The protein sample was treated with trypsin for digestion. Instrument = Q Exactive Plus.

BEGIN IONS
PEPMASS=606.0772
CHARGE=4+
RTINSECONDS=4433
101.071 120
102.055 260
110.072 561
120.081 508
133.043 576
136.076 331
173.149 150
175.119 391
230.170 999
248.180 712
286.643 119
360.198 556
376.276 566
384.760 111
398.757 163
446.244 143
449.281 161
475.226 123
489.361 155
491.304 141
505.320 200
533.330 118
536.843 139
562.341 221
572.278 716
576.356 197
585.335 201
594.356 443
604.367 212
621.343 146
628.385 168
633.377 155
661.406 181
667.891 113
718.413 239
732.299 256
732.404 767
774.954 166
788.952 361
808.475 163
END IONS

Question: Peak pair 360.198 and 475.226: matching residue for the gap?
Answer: The difference is 115.028, which corresponds to aspartate (D), residue mass 115.027.

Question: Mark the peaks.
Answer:
- 175.12: y1
- 360.20: y3
- 475.23: y4
- 572.28: y5
- 286.64: y5 2+
- 536.84: b5 2+
- 594.36: b6 2+
- 667.89: b7 2+
- 732.40: b8 2+
- 788.95: b9 2+
- 101.07: immonium Q
- 102.06: immonium E
- 120.08: immonium F
- 133.04: immonium C(cam)
- 230.17: cleaved tag

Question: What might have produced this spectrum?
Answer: DLK(+229.16)K(+229.16)EDFELLC(+57.02)PDGQR
How sure: very strong, 99%
Competing matches: -

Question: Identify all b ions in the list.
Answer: b5, b6, b7, b8 and b9.

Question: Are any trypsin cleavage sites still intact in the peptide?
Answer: Total missed: 2 (after K3 and K4).

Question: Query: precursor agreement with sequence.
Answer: The error is +0.9 ppm, given a calculated m/z of 606.0767.